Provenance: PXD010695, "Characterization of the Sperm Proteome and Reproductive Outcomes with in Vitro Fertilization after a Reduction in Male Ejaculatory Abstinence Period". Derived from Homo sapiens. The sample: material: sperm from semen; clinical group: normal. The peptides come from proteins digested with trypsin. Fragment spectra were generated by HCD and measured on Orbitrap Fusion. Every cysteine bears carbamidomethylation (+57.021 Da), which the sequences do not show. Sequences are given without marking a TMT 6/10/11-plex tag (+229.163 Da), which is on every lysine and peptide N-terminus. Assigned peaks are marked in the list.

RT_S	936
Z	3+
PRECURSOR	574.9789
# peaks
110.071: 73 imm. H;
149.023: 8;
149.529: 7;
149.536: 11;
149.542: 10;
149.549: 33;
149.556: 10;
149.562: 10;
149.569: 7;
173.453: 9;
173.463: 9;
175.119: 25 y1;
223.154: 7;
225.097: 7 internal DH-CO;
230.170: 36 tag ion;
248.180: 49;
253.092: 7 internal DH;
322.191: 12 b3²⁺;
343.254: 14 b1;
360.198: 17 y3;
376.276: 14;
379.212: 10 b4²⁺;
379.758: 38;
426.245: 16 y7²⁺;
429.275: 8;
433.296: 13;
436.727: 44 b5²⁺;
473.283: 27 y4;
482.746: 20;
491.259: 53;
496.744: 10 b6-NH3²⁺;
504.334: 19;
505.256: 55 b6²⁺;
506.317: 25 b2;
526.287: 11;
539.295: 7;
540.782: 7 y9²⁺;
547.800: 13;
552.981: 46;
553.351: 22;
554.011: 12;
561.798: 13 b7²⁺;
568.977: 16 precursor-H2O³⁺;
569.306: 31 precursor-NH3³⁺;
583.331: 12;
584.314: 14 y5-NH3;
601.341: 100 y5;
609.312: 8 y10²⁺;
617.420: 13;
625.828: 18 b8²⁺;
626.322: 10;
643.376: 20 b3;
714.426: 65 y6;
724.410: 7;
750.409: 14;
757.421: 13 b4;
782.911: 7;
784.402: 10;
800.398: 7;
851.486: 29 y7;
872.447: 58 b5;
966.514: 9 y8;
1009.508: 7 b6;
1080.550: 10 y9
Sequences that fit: {"LYHNDHIQIANR": "99%"}
Modified residues: only the fixed ones
Molecular formula: C73[13C]4H120N23[15N]O21
Precursor error: -0.9 ppm
Bond coverage: 10 of 11
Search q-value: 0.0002
Taxon: Homo sapiens
Order not shown by the fragments: A10-N11